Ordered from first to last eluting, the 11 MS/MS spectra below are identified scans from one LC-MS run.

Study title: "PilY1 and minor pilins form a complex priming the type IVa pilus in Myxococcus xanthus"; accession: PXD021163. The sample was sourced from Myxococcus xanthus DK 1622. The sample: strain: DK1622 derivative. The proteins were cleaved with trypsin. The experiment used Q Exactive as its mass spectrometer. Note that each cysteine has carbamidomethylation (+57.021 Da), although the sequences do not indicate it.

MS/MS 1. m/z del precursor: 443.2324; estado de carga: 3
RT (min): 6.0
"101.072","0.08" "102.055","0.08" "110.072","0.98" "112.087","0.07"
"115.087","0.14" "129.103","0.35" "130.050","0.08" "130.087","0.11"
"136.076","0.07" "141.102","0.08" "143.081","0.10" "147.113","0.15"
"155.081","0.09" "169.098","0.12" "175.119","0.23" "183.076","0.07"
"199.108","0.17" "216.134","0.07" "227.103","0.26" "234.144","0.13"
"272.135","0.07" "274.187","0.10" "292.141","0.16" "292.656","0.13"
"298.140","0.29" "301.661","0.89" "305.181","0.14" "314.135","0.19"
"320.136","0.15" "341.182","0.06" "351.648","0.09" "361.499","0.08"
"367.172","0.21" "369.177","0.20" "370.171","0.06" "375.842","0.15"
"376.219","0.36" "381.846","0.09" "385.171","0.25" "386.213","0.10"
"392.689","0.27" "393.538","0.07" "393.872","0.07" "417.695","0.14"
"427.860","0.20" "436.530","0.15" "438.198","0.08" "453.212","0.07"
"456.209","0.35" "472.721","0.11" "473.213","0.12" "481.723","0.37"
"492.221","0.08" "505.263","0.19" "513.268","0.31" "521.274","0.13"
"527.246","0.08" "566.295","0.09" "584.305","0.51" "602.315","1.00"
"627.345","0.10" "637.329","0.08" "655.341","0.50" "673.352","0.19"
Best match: KAPTDAAAPEAASK (confidence 99%)
Formula: C56H94N16O21
Theoretical neutral mass: 1326.6779 Da
Explained intensity: 54%
Cleavages seen: 9 of 13
From protein: Lipoprotein (MXAN_4814, Q1D2Z8)
Observed mass: 1326.675 Da
Peak assignments: 102.055 immonium E | 129.103 y1-H2O | 130.087 y1-NH3 | 147.113 y1 | 216.134 y2-H2O | 234.144 y2 | 292.656 b6++ | 298.140 internal APE | 301.661 y6++ | 305.181 y3 | 314.135 internal PTD | 369.177 internal AAPE | 376.219 y4 | 385.171 internal APTD | 456.209 internal PTDAA | 505.263 y5 | 513.268 b5 | 527.246 internal PTDAAA | 566.295 b6-H2O | 584.305 b6 | 602.315 y6 | 627.345 a7 | 637.329 b7-H2O | 655.341 b7 | 673.352 y7

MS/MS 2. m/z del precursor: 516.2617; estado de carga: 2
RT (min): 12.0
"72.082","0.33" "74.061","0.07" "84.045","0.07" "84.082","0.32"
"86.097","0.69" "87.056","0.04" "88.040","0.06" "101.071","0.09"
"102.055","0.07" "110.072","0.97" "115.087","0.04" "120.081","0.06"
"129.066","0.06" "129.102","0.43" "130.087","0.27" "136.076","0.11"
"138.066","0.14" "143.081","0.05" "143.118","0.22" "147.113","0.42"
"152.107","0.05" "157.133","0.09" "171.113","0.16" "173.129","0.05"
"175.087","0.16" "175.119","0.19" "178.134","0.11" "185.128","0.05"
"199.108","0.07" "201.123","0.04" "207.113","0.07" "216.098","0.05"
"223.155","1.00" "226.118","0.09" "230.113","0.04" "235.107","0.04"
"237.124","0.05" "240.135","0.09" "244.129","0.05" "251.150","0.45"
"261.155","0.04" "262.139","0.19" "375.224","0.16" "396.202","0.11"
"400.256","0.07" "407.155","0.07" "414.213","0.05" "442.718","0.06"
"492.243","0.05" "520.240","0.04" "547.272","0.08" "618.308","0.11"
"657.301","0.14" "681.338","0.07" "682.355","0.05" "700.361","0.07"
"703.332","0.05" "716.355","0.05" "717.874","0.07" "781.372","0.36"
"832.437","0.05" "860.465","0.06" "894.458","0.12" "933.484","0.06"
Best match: HIYAGDLDK (confidence 99%)
Formula: C46H70N12O15
Theoretical neutral mass: 1030.5084 Da
Explained intensity: 67%
Cleavages seen: 7 of 8
From protein: MotA/TolQ/ExbB proton channel family protein (MXAN_6862, Q1CX94)
Observed mass: 1030.509 Da
Peak assignments: 84.082 immonium K-NH3 | 86.097 immonium L/I | 88.040 immonium D | 101.071 internal AG-CO | 110.072 immonium H | 129.066 internal AG | 129.102 y1-H2O | 130.087 y1-NH3 | 136.076 immonium Y | 147.113 y1 | 207.113 internal YA-CO | 223.155 a2 | 235.107 internal YA | 244.129 y2-H2O | 251.150 b2 | 262.139 y2 | 375.224 y3 | 396.202 b3-H2O | 407.155 internal YAGD | 414.213 b3 | 547.272 y5 | 618.308 y6 | 657.301 b6 | 781.372 y7 | 894.458 y8

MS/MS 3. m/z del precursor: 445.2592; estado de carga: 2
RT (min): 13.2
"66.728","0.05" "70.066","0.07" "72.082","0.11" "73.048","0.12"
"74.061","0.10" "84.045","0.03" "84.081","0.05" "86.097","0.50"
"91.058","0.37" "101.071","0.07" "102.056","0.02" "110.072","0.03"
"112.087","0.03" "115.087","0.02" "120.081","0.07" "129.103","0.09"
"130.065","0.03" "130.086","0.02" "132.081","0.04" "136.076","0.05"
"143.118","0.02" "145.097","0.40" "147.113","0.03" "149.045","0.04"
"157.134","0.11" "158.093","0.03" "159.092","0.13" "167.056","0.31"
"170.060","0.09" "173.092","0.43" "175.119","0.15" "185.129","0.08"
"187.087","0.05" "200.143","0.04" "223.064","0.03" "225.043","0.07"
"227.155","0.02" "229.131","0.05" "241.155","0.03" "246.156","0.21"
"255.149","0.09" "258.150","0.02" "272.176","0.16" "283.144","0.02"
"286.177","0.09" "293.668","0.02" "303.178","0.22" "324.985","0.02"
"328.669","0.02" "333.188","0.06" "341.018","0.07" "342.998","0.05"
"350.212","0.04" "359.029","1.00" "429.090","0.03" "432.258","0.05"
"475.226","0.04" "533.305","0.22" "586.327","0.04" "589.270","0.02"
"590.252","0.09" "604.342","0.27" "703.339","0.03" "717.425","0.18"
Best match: TALATVSAR (confidence 99%)
Formula: C37H68N12O13
Theoretical neutral mass: 888.5029 Da
Explained intensity: 45%
Cleavages seen: 7 of 8
From protein: Cytochrome P450 family protein (MXAN_1743, Q1DBI0)
Observed mass: 888.504 Da
Peak assignments: 72.082 immonium V | 74.061 a1 | 86.097 immonium L/I | 112.087 immonium R-NH3 | 145.097 a2 | 157.134 internal AL-CO | 158.093 y1-NH3 | 173.092 b2 | 175.119 y1 | 185.129 internal AL | 229.131 y2-NH3 | 246.156 y2 | 258.150 y5-H2O++ | 286.177 b3 | 293.668 y6-H2O++ | 333.188 y3 | 350.212 y7-H2O++ | 432.258 y4 | 533.305 y5 | 586.327 y6-H2O | 604.342 y6 | 717.425 y7

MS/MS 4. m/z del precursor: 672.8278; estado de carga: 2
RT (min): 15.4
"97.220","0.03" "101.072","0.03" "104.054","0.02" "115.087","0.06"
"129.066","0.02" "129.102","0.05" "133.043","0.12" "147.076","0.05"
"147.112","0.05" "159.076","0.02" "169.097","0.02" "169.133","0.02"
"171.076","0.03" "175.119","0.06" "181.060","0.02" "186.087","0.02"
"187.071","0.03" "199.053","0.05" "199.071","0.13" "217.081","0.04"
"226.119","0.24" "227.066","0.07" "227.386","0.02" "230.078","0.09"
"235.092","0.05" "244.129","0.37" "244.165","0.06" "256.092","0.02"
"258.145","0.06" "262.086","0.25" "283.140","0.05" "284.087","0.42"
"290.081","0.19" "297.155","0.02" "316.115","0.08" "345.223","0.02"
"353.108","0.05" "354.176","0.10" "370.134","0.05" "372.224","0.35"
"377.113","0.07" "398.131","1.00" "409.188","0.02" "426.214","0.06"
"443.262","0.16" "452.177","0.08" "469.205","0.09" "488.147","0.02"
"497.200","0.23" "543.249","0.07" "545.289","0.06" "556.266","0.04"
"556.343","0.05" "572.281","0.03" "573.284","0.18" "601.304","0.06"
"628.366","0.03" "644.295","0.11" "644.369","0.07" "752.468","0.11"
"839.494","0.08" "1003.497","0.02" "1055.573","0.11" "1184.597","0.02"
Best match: CESESPVIAPQK (confidence 99%)
Formula: C56H93N15O21S
Theoretical neutral mass: 1343.6391 Da
Explained intensity: 28%
Cleavages seen: 8 of 11
From protein: Lipoprotein (MXAN_3992, Q1D5A1)
Observed mass: 1343.641 Da
Peak assignments: 101.072 immonium Q | 129.102 y1-H2O | 133.043 a1 | 147.112 y1 | 258.145 y2-NH3 | 262.086 a2 | 290.081 b2 | 297.155 internal APQ | 372.224 y3 | 377.113 b3 | 443.262 y4 | 488.147 b4-H2O | 556.343 y5 | 752.468 y7 | 839.494 y8 | 1055.573 y10

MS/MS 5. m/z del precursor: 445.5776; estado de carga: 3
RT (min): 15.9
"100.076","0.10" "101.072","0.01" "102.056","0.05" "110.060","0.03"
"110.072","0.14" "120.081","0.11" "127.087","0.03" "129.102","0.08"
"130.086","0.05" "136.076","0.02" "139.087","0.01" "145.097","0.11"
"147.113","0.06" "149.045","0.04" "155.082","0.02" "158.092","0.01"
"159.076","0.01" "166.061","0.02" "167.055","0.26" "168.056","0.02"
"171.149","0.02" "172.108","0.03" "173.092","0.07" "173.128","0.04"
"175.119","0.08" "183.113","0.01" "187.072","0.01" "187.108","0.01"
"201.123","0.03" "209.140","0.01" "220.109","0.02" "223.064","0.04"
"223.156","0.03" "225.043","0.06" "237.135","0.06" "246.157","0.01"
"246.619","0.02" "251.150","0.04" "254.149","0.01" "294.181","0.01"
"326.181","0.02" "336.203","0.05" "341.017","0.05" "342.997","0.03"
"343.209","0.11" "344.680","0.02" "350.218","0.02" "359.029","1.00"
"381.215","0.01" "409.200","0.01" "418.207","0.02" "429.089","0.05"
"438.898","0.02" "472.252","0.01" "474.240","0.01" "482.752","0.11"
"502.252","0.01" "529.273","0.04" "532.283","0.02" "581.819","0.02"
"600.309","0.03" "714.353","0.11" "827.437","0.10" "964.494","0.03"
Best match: ATVVHLNAGEPAR (confidence 99%)
Formula: C57H95N19O18
Theoretical neutral mass: 1333.7102 Da
Explained intensity: 33%
Cleavages seen: 11 of 12
From protein: Lipoprotein (MXAN_1343, Q1DCM3)
Observed mass: 1333.711 Da
Peak assignments: 102.056 immonium E | 110.072 immonium H | 145.097 a2 | 155.082 b2-H2O | 158.092 y1-NH3 | 172.108 y3++ | 173.092 b2 | 175.119 y1 | 246.157 y2 | 254.149 b3-H2O | 326.181 y3-NH3 | 336.203 internal VVH | 343.209 y3 | 350.218 internal VHL | 472.252 y4 | 474.240 y9-NH3++ | 482.752 y9++ | 529.273 y5 | 532.283 y10++ | 581.819 y11++ | 600.309 y6 | 714.353 y7 | 827.437 y8 | 964.494 y9

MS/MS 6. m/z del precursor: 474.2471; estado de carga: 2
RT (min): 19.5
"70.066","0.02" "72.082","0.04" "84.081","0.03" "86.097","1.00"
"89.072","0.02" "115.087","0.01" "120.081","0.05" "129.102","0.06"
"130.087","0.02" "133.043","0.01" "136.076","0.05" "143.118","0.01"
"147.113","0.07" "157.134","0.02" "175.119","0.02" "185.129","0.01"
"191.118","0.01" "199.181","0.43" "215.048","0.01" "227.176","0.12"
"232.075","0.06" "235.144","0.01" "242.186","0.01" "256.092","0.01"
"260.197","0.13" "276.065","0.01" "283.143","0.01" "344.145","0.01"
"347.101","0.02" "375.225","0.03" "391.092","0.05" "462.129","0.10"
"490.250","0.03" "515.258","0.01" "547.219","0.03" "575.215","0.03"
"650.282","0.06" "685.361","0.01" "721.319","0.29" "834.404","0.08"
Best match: LLACDDIK (confidence 99%)
Formula: C40H70N10O14S
Theoretical neutral mass: 946.4794 Da
Explained intensity: 88%
Cleavages seen: 7 of 7
From protein: Lipoprotein (MXAN_7000, Q1CWW0)
Observed mass: 946.480 Da
Peak assignments: 84.081 immonium K-NH3 | 86.097 immonium L/I | 129.102 y1-H2O | 130.087 y1-NH3 | 133.043 immonium C(cam) | 147.113 y1 | 157.134 internal LA-CO | 185.129 internal LA | 199.181 a2 | 227.176 b2 | 232.075 internal AC | 242.186 y2-H2O | 260.197 y2 | 276.065 internal CD | 344.145 internal DDI | 347.101 internal ACD | 375.225 y3 | 391.092 internal CDD | 462.129 internal ACDD | 490.250 y4 | 650.282 y5 | 721.319 y6 | 834.404 y7

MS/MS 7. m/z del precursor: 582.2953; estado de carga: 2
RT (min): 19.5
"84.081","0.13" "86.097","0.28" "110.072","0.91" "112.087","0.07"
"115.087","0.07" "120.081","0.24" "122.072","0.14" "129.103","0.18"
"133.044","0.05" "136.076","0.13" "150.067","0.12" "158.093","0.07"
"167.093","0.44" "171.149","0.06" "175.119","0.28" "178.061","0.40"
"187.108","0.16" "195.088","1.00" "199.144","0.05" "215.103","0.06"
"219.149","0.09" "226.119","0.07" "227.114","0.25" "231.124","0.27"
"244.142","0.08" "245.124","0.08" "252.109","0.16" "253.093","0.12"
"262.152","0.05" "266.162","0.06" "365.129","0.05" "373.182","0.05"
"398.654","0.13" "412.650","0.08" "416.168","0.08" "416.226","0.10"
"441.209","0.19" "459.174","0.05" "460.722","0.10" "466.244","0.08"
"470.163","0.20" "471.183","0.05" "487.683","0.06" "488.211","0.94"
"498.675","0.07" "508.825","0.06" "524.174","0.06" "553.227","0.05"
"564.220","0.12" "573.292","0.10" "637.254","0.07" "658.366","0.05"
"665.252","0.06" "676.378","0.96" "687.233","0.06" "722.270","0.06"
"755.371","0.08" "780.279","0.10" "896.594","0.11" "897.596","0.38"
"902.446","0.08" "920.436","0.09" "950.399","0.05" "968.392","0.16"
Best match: SREDPLGFSR (confidence 99%)
Formula: C49H78N16O17
Theoretical neutral mass: 1162.5731 Da
Explained intensity: 36%
Cleavages seen: 7 of 9
From protein: Signal peptide peptidase SppA, 36K type (sppA, Q1D9H3)
Observed mass: 1162.576 Da
Peak assignments: 86.097 immonium L/I | 112.087 immonium R-NH3 | 120.081 immonium F | 158.093 y1-NH3 | 175.119 y1 | 227.114 b2-NH3 | 244.142 b2 | 245.124 y2-NH3 | 262.152 y2 | 373.182 b3 | 460.722 y8++ | 466.244 y4 | 471.183 b4-NH3 | 488.211 b4 | 573.292 precursor-H2O++ | 658.366 y6-H2O | 676.378 y6 | 755.371 b7 | 902.446 b8 | 920.436 y8

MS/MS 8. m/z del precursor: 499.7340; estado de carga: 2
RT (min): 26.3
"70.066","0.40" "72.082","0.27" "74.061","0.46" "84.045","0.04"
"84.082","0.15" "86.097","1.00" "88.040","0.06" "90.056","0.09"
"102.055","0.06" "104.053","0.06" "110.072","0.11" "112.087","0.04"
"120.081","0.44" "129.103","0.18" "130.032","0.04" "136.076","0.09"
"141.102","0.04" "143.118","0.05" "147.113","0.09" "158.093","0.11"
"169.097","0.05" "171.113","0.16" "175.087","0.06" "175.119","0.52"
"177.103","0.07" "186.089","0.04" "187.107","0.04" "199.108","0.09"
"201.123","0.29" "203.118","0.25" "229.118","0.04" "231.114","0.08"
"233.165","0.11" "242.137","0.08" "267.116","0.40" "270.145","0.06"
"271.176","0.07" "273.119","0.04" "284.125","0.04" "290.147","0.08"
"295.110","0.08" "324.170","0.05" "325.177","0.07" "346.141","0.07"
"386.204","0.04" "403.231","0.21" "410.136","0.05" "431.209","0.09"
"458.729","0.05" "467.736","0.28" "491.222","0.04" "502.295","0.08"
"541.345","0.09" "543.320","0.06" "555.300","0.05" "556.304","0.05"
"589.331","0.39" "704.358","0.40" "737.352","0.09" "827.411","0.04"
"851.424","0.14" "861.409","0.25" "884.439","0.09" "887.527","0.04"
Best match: M[Oxidation]FDSVLDR (confidence 99%)
Formula: C42H67N11O15S
Theoretical neutral mass: 997.4539 Da
Explained intensity: 58%
Cleavages seen: 7 of 7
From protein: TonB protein (MXAN_1449, Q1DCB7)
Observed mass: 997.453 Da
Peak assignments: 72.082 immonium V | 86.097 immonium L/I | 88.040 immonium D | 104.053 immonium M | 112.087 immonium R-NH3 | 120.081 immonium F | 158.093 y1-NH3 | 169.097 internal SV-H2O | 175.119 y1 | 187.107 internal SV | 201.123 internal LD-CO | 229.118 internal LD | 231.114 b2-CH4SO | 267.116 a2 | 273.119 y2-NH3 | 290.147 y2 | 295.110 b2 | 346.141 b3-CH4SO | 386.204 y3-NH3 | 403.231 y3 | 410.136 b3 | 467.736 precursor-CH4SO++ | 491.222 precursor-NH3++ | 502.295 y4 | 589.331 y5 | 704.358 y6 | 851.424 y7

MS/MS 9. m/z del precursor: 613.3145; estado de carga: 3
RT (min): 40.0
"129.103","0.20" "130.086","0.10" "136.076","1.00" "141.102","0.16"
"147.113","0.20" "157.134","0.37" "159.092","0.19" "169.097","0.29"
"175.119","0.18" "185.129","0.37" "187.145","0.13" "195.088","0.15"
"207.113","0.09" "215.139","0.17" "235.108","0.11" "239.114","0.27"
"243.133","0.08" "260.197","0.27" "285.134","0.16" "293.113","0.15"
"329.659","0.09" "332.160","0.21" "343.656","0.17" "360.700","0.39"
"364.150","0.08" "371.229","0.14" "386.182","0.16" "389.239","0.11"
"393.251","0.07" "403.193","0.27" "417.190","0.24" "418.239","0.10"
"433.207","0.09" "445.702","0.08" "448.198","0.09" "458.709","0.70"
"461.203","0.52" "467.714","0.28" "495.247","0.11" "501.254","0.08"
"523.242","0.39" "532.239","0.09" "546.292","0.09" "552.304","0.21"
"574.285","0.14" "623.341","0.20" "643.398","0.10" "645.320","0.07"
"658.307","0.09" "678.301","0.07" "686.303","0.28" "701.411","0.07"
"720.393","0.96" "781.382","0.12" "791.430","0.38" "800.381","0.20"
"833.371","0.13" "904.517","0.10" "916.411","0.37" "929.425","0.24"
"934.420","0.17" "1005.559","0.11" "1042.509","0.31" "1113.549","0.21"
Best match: THFHYFTIAPAYELK (confidence 99%)
Formula: C90H124N20O22
Theoretical neutral mass: 1836.9199 Da
Explained intensity: 74%
Cleavages seen: 13 of 14
From protein: Outer membrane protein beta-barrel domain-containing protein (MXAN_4686, Q1D3C1)
Observed mass: 1836.922 Da
Peak assignments: 129.103 y1-H2O | 130.086 y1-NH3 | 136.076 immonium Y | 141.102 internal AP-CO | 147.113 y1 | 169.097 internal AP | 187.145 internal TI-CO | 207.113 internal AY-CO | 215.139 internal TI | 235.108 internal AY | 239.114 b2 | 243.133 internal EL | 260.197 y2 | 285.134 internal HF | 293.113 internal YE | 332.160 internal PAY | 343.656 b5++ | 360.700 y6++ | 364.150 internal AYE | 371.229 y3-H2O | 386.182 b3 | 389.239 y3 | 417.190 b6++ | 448.198 internal FHY | 458.709 b7-H2O++ | 461.203 internal PAYE | 467.714 b7++ | 495.247 a4 | 523.242 b4 | 552.304 y4 | 574.285 internal PAYEL | 623.341 y5 | 658.307 a5 | 686.303 b5 | 720.393 y6 | 791.430 y7 | 833.371 b6 | 904.517 y8 | 916.411 b7-H2O | 934.420 b7 | 1005.559 y9
Another precursor seems to contribute: IALEDEYFVK/2 at m/z 613.82, with 185.129 b2 | 393.251 y3 | 800.381 y6 | 929.425 y7 | 1042.509 y8 | 1113.549 y9

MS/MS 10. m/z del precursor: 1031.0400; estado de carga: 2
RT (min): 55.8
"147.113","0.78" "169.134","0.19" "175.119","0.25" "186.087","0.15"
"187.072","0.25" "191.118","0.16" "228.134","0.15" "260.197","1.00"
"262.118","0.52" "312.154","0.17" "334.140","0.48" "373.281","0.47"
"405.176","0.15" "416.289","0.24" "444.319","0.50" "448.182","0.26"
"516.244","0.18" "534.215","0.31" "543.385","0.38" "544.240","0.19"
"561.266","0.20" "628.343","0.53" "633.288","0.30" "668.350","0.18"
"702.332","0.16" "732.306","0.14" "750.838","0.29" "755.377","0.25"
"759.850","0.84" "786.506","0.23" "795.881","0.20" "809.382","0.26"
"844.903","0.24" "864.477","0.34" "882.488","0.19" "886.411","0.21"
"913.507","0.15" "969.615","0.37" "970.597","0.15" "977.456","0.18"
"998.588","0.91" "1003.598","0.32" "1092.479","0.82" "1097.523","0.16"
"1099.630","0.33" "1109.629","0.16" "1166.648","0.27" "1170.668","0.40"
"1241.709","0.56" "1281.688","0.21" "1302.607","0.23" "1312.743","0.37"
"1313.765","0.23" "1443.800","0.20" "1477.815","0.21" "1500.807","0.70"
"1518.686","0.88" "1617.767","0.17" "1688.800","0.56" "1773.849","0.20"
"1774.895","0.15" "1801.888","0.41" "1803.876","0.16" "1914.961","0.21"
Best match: AFDAEVMGRDPLTDVALLK (confidence 99%)
Formula: C91H149N23O29S
Theoretical neutral mass: 2060.0612 Da
Explained intensity: 50%
Cleavages seen: 13 of 18
From protein: Protease DO family protein (MXAN_0934, Q1DDS8)
Observed mass: 2060.065 Da
Peak assignments: 147.113 y1 | 191.118 a2 | 260.197 y2 | 334.140 b3 | 373.281 y3 | 405.176 b4 | 444.319 y4 | 534.215 b5 | 543.385 y5 | 633.288 b6 | 702.332 b13++ | 750.838 b14-H2O++ | 759.850 b14++ | 809.382 b15++ | 844.903 b16++ | 864.477 y16++ | 969.615 y9 | 977.456 b9 | 1092.479 b10 | 1302.607 b12 | 1518.686 b14 | 1617.767 b15 | 1688.800 b16 | 1801.888 b17 | 1914.961 b18
Another precursor seems to contribute: GEFNIGMAAATPDGLTVAVVK/2 at m/z 1031.04, with 187.072 b2 | 416.289 y4 | 448.182 b4 | 561.266 b5 | 786.506 y8 | 998.588 y10 | 1099.630 y11 | 1170.668 y12 | 1241.709 y13 | 1312.743 y14 | 1500.807 y16

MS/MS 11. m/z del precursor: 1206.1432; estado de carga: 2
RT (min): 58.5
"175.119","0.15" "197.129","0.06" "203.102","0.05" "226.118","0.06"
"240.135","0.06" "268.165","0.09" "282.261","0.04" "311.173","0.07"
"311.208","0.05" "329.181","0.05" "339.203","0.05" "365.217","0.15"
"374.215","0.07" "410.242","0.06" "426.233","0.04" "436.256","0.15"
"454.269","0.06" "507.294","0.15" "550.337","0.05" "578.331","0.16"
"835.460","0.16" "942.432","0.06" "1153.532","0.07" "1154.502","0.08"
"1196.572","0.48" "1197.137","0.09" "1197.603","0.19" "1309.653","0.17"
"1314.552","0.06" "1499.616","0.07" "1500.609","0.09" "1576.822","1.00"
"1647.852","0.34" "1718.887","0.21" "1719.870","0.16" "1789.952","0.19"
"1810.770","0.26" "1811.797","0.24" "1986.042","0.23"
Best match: EKPAPVAAAPAVLPGPVTYFMER (confidence 90%)
Formula: C112H175N27O30S
Theoretical neutral mass: 2410.2719 Da
Explained intensity: 63%
Cleavages seen: 7 of 22
From protein: Lipoprotein (MXAN_1539, Q1DC33)
Observed mass: 2410.272 Da
Peak assignments: 175.119 y1 | 197.129 internal PV | 240.135 b2-H2O | 268.165 internal APV | 311.173 internal AAAP | 339.203 internal APVA | 365.217 internal PAPV | 426.233 b4 | 436.256 internal PAPVA | 507.294 internal PAPVAA | 835.460 b9 | 1196.572 y10 | 1197.137 precursor-H2O++ | 1309.653 y11 | 1576.822 y14 | 1647.852 y15 | 1718.887 y16 | 1986.042 y19